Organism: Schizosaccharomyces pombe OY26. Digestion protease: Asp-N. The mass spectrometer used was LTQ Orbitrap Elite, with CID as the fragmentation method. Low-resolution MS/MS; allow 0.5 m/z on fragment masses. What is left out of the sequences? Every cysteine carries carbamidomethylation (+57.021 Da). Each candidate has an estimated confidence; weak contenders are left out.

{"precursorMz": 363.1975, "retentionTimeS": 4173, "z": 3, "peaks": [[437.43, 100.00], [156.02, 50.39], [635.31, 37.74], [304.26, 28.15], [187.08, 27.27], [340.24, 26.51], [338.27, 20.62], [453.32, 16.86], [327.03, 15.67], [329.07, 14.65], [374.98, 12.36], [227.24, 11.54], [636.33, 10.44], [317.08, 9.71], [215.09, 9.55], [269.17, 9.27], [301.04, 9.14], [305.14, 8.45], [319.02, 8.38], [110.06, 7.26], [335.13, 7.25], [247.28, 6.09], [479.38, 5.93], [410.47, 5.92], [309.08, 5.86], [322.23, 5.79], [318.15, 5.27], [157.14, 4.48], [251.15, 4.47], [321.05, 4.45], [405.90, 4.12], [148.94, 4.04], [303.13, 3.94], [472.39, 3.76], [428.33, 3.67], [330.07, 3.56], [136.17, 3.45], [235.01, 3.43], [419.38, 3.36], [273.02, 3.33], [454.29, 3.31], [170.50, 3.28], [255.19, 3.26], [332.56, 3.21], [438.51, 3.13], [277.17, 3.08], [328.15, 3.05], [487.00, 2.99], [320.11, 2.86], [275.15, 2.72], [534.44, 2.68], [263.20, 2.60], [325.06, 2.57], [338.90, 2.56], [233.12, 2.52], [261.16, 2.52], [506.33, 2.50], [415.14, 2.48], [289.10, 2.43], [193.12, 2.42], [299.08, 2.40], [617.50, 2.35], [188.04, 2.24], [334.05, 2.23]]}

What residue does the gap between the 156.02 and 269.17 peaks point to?
The gap equals 113.15 and corresponds to leucine or isoleucine (L/I), which has a residue mass of 113.08.

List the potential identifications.
DVKEYLAIH
Confidence: secure

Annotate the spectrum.
* 156.02 = y1
* 269.17 = y2
* 340.24 = y3
* 453.32 = y4
* 227.24 = y4^2
* 437.43 = y7^2
* 215.09 = b2
* 635.31 = b5
* 374.98 = b6^2
* 322.23 = y3-H2O
* 187.08 = a2
* 110.06 = immonium H
* 136.17 = immonium Y
* 636.33 = b5 isotope

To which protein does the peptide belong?
Imidazole glycerol phosphate synthase hisHF (his4, O94303), residues 527 to 535.

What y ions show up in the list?
y1, y2, y3, y4 and y7.

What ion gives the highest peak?
The peak at m/z 437.43 comes from y7^2, that is, the last 7 residues (KEYLAIH), charge 2+.